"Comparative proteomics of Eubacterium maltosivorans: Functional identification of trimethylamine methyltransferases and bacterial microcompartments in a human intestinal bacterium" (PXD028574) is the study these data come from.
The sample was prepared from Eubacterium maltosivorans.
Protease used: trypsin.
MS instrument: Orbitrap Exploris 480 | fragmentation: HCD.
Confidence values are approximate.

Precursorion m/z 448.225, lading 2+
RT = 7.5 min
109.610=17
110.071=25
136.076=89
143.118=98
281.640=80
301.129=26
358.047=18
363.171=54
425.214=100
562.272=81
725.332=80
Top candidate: GIYHYSR
Posterior probability: 0.98
Chemical formula: C41H58N12O11
Explained intensity: 95%
Backbone bonds with an ion: 3 of 6
From protein: DUF2088 domain-containing protein (CPZ25_002755, A0A4P9C4G8)
Neutral mass: 894.435 Da
Order not shown by the fragments: G1-I2, Y5-R7
Ion assignments:
425.21: y3 +YSR
562.27: y4 +H
281.64: y4^2
725.33: y5 +Y
363.17: y5^2
143.12: a2
301.13: internal YH
110.07: imm. H
136.08: imm. Y